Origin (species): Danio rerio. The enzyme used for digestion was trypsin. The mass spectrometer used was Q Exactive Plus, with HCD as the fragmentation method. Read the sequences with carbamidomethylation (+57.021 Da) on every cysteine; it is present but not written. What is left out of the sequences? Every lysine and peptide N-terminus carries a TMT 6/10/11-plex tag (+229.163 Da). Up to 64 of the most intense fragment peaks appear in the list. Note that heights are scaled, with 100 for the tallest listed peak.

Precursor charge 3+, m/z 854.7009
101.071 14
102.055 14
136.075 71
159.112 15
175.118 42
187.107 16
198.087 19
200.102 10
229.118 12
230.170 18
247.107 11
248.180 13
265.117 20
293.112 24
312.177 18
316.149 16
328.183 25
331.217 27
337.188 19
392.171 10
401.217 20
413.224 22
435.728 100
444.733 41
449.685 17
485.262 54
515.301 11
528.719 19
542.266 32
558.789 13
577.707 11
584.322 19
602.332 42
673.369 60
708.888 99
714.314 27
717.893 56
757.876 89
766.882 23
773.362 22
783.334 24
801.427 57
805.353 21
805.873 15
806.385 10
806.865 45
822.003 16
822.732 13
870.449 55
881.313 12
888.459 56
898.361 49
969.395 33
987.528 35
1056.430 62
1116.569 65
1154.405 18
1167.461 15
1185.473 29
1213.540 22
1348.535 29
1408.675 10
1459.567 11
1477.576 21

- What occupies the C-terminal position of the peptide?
  That is arginine (R).

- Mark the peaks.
  101.071 immonium Q
102.055 immonium E
136.075 immonium Y
159.112 int SV-28
175.118 y1
187.107 int SV
200.102 int AQ
229.118 int VE
230.170 intact tag
265.117 int EY-28
293.112 int EY
312.177 y2
316.149 int SVE
331.217 b1
392.171 y7-98^2+
413.224 y3
449.685 y8-98^2+
515.301 b3
528.719 y10-98^2+
542.266 y4
577.707 y10^2+
584.322 b4-18
602.332 b4
673.369 b5
714.314 y6
783.334 y7-98
801.427 b6
870.449 b7-18
881.313 y7
888.459 b7
898.361 y8-98
969.395 y9-98
987.528 b8
1056.430 y10-98
1116.569 b9
1154.405 y10
1185.473 y11-98
1348.535 y12-98
1408.675 b11
1477.576 y13-98

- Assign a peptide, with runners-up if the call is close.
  {"TPSSAQSVEYESADS(+79.97)GDETHR": "99%"}

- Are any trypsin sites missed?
  Zero.